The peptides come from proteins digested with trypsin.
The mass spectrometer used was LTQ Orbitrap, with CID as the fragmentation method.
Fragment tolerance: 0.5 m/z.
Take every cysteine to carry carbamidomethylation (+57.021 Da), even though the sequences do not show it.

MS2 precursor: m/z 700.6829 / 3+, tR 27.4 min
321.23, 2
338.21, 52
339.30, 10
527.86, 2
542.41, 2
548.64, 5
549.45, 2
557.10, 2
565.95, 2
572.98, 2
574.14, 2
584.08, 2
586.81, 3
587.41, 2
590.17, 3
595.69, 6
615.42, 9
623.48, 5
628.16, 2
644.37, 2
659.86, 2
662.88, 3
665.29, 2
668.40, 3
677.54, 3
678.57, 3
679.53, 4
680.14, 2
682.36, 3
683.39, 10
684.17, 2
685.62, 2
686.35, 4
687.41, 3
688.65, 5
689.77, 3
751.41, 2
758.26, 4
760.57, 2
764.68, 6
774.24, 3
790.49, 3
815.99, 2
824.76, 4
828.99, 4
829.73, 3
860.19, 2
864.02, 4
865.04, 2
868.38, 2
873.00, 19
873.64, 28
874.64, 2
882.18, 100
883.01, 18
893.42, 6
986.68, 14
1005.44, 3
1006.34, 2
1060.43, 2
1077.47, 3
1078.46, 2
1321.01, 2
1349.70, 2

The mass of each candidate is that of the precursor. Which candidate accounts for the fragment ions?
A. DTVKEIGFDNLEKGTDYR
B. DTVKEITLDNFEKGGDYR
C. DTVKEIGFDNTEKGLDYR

C.

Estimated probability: 99%
Explained peaks:
338.21: y2
623.48: y5
679.53: y11(2+)
764.68: y13(2+)
828.99: y14(2+)
686.35: b6
1005.44: b9
1349.70: b12
882.18: b16(2+)
668.40: b6-H2O
873.00: b16-H2O(2+)
1006.34: b9 isotope